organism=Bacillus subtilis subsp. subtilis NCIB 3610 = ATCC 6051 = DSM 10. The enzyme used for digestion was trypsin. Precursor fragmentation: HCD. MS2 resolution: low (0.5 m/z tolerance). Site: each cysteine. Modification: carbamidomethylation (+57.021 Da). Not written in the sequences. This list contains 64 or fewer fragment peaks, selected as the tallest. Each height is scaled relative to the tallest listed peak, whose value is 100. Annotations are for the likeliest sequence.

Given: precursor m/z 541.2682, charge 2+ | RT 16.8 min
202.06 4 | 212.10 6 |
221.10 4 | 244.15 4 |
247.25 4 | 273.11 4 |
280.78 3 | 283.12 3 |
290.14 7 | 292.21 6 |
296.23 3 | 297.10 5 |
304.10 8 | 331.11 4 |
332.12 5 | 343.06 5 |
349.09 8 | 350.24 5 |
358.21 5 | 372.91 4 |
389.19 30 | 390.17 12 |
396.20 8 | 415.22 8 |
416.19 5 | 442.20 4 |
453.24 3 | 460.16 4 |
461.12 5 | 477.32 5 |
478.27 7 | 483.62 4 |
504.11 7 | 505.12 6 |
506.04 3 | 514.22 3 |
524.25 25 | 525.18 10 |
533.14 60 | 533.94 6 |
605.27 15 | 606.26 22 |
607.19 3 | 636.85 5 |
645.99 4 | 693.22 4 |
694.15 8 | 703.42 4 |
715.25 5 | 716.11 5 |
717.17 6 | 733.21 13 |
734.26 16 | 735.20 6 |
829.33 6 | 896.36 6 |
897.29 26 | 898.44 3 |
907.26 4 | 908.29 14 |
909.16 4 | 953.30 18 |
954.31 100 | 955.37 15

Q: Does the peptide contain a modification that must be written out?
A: No reportable modification.

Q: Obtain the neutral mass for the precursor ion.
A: First m/z − 1.00728, then × 2: 1080.522 Da.

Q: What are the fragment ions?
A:
y2+ 290.14
y3+ 389.19
y4+ 504.11
y5+ 605.27
y6+ 733.21
y7+ 896.36
y8+ 953.30
b3+ 349.09
b6+ 693.22
b8+ 907.26
y2-NH3+ 273.11
y6-H2O+ 715.25
b3-H2O+ 331.11
b3-NH3+ 332.12
b4-NH3+ 460.16
p-NH3++ 533.14

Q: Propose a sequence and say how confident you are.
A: KGYQTDVDR (prob. 99%)

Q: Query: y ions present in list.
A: y2, y3, y4, y5, y6, y7 and y8.

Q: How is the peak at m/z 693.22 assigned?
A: Assignment for m/z 693.22: b6+, i.e. the first 6 residues (KGYQTD), charge 1+.

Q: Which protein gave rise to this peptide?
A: Probable metal-binding protein YrpE (yrpE, O05410), residues 135 to 143.